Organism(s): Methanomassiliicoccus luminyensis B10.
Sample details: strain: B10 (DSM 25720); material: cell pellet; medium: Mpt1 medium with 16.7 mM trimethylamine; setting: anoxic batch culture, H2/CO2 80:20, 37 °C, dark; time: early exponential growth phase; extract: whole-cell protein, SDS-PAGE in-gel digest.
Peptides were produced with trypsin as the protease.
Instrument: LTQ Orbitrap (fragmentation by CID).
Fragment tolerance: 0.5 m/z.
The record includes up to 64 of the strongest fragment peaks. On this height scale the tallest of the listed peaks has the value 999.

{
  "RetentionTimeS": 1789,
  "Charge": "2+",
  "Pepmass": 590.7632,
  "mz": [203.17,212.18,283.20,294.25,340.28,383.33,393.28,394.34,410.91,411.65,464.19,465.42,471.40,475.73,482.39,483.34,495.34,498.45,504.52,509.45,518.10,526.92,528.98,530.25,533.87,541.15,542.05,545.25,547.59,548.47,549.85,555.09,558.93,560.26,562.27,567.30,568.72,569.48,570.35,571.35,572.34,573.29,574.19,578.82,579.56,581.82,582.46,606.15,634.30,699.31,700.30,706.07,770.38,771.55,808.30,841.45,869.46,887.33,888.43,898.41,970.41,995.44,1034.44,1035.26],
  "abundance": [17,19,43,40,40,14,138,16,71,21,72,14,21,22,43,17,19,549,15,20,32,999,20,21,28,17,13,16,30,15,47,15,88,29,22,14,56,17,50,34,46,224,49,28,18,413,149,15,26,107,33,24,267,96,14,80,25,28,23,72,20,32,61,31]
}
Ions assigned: {"b4": 283.20, "y2": 294.25, "b5": 340.28, "b6-H2O": 393.28, "b6-H2O isotope": 394.34, "b7-H2O": 464.19, "b7": 482.39, "b7 isotope": 483.34, "y9²⁺": 498.45, "y10²⁺": 526.92, "y11²⁺": 562.27, "y4": 570.35, "precursor-H2O²⁺": 581.82, "y5": 699.31, "y5 isotope": 700.30, "y6": 770.38, "y6 isotope": 771.55, "y7": 841.45, "b10-H2O": 869.46, "b10": 887.33, "y8": 898.41, "y9": 995.44, "b11": 1034.44, "b11 isotope": 1035.26}
Rank 1: GAGPGAAEM[Oxidation]EFK
Confidence: strong
Calculated monoisotopic mass: 1179.5230 Da
Explained intensity: 70%
Cleavages seen: 10 of 11
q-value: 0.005